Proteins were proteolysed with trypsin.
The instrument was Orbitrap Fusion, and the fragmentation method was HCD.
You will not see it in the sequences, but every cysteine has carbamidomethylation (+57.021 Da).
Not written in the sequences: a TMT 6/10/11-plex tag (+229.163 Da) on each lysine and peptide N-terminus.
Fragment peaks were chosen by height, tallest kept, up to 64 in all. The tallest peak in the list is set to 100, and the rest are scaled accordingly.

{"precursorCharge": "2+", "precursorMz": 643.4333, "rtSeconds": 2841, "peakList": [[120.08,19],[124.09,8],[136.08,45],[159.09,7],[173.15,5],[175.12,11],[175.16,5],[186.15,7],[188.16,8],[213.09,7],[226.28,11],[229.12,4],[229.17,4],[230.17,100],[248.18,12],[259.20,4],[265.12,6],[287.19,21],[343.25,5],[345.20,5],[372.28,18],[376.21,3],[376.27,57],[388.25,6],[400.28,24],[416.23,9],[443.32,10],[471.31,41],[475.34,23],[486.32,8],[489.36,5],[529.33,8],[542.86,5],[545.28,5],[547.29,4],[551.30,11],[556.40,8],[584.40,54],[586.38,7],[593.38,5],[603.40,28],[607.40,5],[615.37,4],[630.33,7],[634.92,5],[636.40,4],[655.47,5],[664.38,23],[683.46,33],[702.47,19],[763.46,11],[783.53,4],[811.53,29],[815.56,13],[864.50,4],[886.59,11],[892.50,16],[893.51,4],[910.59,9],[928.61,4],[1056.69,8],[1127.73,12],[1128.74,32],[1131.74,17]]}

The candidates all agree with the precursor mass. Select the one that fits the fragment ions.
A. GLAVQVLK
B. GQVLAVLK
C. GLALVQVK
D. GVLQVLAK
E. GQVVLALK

Candidate C, GLALVQVK. Counting the matched b and y ions gives 8 for A, 4 for B, 13 for C, 3 for D and 4 for E.

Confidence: secure
Annotation: 230.17: whole tag, 259.20: a1, 287.19: b1, 372.28: a2, 376.27: y1, 400.28: b2, 443.32: a3, 471.31: b3, 475.34: y2, 556.40: a4, 584.40: b4, 586.38: y3-NH3, 603.40: y3, 634.92: prec-NH3++, 655.47: a5, 683.46: b5, 702.47: y4, 783.53: a6, 811.53: b6, 815.56: y5, 886.59: y6, 910.59: b7